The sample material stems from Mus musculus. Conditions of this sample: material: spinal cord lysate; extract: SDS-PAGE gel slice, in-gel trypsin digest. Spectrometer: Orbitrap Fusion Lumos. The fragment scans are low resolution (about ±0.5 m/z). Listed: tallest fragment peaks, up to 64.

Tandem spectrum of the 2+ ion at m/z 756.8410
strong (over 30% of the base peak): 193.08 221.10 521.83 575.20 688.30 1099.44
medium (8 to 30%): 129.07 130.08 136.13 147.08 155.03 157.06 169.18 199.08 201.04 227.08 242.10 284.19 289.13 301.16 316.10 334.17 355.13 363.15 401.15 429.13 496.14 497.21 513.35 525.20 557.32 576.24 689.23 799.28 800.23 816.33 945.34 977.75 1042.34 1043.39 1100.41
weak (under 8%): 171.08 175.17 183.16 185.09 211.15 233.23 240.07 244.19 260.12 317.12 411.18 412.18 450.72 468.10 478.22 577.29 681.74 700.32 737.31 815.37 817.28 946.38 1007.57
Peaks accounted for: y1 = 147.08; y2 = 260.12; y3 = 363.15; y4 = 478.22; y5 = 575.20; y6 = 688.30; y7 = 816.33; y8 = 945.34; y9 = 1042.34; y9++ = 521.83; y10 = 1099.44; y1-H2O = 129.07; y2-H2O = 242.10; y7-NH3 = 799.28; y5 isotope = 576.24; y6 isotope = 689.23; y7-NH3 isotope = 800.23; y7 isotope = 817.28; y8 isotope = 946.38; y9 isotope = 1043.39; y10 isotope = 1100.41
What it could be: {"GY[Phospho]LGPEQLPDCLK": "99%"}
Modified residues: phosphorylation on Y2
Chemical formula: C64H102N15O23PS
Monoisotopic mass: 1511.6731 Da
Intensity explained: 48%
Neutral mass: 1511.667 Da
Order not shown by the fragments: G1-L3